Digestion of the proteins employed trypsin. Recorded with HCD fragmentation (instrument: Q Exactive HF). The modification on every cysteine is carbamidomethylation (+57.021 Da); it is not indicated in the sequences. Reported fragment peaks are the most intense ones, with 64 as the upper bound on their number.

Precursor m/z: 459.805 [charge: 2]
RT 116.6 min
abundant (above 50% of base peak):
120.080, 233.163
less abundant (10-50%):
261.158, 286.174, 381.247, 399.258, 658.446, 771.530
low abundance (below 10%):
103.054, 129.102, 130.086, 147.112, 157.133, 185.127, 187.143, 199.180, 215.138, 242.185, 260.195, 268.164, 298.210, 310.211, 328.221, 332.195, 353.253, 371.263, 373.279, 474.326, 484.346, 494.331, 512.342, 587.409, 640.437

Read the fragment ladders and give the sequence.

The 2+ precursor ion, m/z 459.805, has neutral mass 917.595 Da.

y ladder, starting at 19.018 for water plus a proton, read from the C-terminus:
y1 147.112: +128.094 = K
y2 260.195: +113.083 = L/I
y3 373.279: +113.084 = L/I
y4 474.326: +101.047 = T
y5 587.409: +113.083 = L/I
y6 658.446: +71.037 = A
y7 771.530: +113.084 = L/I
Subtract the last y ion from the whole peptide (MH+): 147.07 = F

From a start of one proton (1.007), the b ions read from the N-terminal end:
b2 261.158: +260.151 = maybe F + L/I; order not shown
b3 332.195: +71.037 = A

FLALTLIK matches; calculated mass 917.595 Da. The steps do not tell L from I, so the letters chosen there are not shown by the ladders.

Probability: 99%
Fragment matches:
* 120.080 = immonium F
* 129.102 = y1-H2O
* 130.086 = y1-NH3
* 147.112 = y1
* 157.133 = int LA-CO
* 185.127 = int LA
* 187.143 = int LT-CO
* 215.138 = int LT
* 233.163 = a2
* 242.185 = y2-H2O
* 260.195 = y2
* 261.158 = b2
* 268.164 = int ALT-H2O
* 286.174 = int ALT
* 298.210 = int LAL
* 310.211 = int LTL-H2O
* 328.221 = int LTL
* 332.195 = b3
* 373.279 = y3
* 399.258 = int LALT
* 474.326 = y4
* 587.409 = y5
* 640.437 = y6-H2O
* 658.446 = y6
* 771.530 = y7